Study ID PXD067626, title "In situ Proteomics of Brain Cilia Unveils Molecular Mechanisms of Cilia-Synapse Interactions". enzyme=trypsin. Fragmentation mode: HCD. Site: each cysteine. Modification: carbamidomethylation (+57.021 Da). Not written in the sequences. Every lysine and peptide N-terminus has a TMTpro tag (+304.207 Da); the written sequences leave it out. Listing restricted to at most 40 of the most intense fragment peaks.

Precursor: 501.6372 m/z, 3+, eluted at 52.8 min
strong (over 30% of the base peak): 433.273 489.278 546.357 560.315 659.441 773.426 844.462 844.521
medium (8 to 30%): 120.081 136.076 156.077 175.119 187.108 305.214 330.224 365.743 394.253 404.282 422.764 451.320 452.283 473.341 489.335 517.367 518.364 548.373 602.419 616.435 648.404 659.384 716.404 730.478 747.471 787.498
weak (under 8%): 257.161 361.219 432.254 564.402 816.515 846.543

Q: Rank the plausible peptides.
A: QLLAGGVAGAVSR - 99%

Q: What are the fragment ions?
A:
y1 175.119
internal VS 187.108
tag ion 305.214
y3 361.219
y4 432.254
b1 433.273
y5 489.278
a2 518.364
b2 546.357
y6 560.315
y7 659.384
b3 659.441
y8 716.404
b4 730.478
y9 773.426
b5 787.498
y10 844.462
b6 844.521

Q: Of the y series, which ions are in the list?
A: y1, y3, y4, y5, y6, y7, y8, y9 and y10.